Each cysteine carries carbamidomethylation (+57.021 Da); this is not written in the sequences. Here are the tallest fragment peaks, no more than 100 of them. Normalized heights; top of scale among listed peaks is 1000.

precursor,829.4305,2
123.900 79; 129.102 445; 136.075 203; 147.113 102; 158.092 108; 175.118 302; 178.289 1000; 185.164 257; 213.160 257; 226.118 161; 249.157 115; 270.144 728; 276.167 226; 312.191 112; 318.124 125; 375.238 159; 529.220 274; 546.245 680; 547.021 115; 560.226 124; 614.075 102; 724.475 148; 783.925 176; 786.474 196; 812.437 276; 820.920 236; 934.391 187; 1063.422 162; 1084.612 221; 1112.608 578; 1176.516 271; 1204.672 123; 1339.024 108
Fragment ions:
175.12,y1
546.25,y4
934.39,y7
1063.42,y8
1176.52,y9
213.16,b2
724.48,b6
1112.61,b9
158.09,y1-17
318.12,y2-17
529.22,y4-17
185.16,a2
1084.61,a9
820.92,p-17^2
Putative IDs:
1) IVLRLECVEPNCR	99%
Molecular formula: C69H120N22O21S2
Monoisotopic mass: 1656.8440 Da
Error: +1.5 ppm
Backbone bonds with an ion: 6 of 12
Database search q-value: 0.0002
Species: Mus musculus
Observed mass: 1656.846 Da
Order not shown by the fragments: I1-V2, L3-R4, C7-E9, P10-C12

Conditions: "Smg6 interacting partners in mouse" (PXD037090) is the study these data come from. Sampled organism(s): Mus musculus. Conditions of this sample: material: chromatoid body from testis; genotype: Smg6 germ-cell conditional knockout (Ngn3-Cre); extract: DDX4 immunoprecipitation (chromatoid body isolation). Enzymatic digestion was performed using trypsin. These are HCD spectra acquired on LTQ Orbitrap Elite.